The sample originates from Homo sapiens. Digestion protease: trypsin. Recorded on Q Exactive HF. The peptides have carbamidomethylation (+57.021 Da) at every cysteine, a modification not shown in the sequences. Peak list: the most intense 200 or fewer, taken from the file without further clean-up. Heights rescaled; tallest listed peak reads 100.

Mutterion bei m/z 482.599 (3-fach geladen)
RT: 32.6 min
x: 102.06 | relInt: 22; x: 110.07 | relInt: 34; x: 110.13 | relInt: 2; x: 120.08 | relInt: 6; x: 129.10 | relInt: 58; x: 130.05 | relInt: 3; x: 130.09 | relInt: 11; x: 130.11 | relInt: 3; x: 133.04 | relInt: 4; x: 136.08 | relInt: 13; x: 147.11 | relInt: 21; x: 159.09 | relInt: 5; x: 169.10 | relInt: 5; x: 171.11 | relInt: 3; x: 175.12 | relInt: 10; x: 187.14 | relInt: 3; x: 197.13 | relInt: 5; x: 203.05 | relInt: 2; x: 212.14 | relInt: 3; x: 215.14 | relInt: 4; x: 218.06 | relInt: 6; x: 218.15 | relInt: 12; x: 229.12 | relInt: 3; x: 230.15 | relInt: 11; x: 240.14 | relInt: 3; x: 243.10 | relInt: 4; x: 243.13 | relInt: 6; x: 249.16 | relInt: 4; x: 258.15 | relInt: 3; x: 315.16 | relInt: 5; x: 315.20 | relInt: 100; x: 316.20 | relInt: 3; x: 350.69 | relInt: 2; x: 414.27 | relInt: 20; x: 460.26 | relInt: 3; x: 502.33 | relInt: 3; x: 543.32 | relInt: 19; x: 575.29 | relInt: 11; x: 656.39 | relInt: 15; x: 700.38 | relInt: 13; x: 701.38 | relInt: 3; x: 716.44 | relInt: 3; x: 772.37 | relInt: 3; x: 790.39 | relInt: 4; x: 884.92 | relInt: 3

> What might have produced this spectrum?
TKLGSSSEIEVPAK
Confidence: high, 99%

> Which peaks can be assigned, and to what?
102.06 Imm-E, 129.10 y_1-H2O, 130.09 y_1-NH3, 130.11 y_1-H2O isotope, 147.11 y_1, 169.10 PA internal, 171.11 LG internal, 197.13 VP internal, 212.14 b_2-H2O, 215.14 EI-CO internal, 218.15 y_2, 229.12 EV internal, 230.15 b_2, 240.14 LGS-H2O internal, 243.13 EI internal, 258.15 LGS internal, 315.20 y_3, 316.20 y_3 isotope, 414.27 y_4, 543.32 y_5, 656.39 y_6, 790.39 b_8

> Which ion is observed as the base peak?
mz=315.20; ion=y_3; description=the last 3 residues (PAK), charge 1+

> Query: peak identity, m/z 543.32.
m/z 543.32, ion y_5, the last 5 residues (EVPAK), charge 1+.

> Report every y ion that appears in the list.
y1, y2, y3, y4, y5 and y6.